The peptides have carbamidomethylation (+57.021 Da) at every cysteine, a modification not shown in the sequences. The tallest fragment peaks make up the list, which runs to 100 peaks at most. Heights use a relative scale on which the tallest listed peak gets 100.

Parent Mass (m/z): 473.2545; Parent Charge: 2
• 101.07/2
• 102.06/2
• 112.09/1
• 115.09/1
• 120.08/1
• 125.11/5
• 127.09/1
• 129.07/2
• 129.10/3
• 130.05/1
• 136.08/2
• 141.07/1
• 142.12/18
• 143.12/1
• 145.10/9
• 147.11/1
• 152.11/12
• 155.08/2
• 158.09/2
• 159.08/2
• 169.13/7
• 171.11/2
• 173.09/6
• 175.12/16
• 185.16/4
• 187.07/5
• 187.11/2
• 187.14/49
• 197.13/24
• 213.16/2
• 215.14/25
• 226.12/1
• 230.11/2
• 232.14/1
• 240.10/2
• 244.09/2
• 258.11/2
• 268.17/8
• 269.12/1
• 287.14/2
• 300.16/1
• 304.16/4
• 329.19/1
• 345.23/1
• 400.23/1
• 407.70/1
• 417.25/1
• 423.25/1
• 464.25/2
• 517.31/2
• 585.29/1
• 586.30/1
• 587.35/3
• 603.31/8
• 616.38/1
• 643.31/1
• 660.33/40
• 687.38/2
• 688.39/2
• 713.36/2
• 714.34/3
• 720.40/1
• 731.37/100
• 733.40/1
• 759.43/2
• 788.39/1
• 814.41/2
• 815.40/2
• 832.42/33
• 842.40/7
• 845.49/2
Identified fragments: internal AG-CO (101.07), Imm-E (102.06), Imm-R-NH3 (112.09), internal AG (129.07), internal GL-CO (143.12), internal TA-CO (145.10), internal TA-H2O (155.08), y1-NH3 (158.09), internal GE-CO (159.08), internal GL (171.11), internal TA (173.09), y1 (175.12), internal GE (187.07), a2 (187.14), b2-H2O (197.13), b2 (215.14), internal TAG (230.11), internal AGE-H2O (240.10), internal GEG (244.09), internal AGE (258.11), b3-H2O (268.17), y2-NH3 (287.14), internal EGL (300.16), y2 (304.16), y8-H2O^2 (407.70), y3 (417.25), precursor-H2O^2 (464.25), y5-H2O (585.29), y5 (603.31), y6 (660.33), y7-H2O (713.36), y7-NH3 (714.34), y7 (731.37), y8-H2O (814.41), y8-NH3 (815.40), y8 (832.42)
Potential peptides:
1) LTAGEGLER [99%]
Modified residues: none
Calculated mass: 944.4927 Da
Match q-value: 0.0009
Protein: 2-oxoglutarate dehydrogenase E1 component (sucA, A0AAW9D6F2)
Organism: Burkholderia thailandensis
Order not shown by the fragments: E5-G6

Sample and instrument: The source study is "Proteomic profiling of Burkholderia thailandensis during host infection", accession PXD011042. Organisms in this study: Homo sapiens and Burkholderia thailandensis. Sample conditions: extract: total lysate (input); fraction: gel band 9. The proteins had been digested by trypsin. The measurements were made on Q Exactive.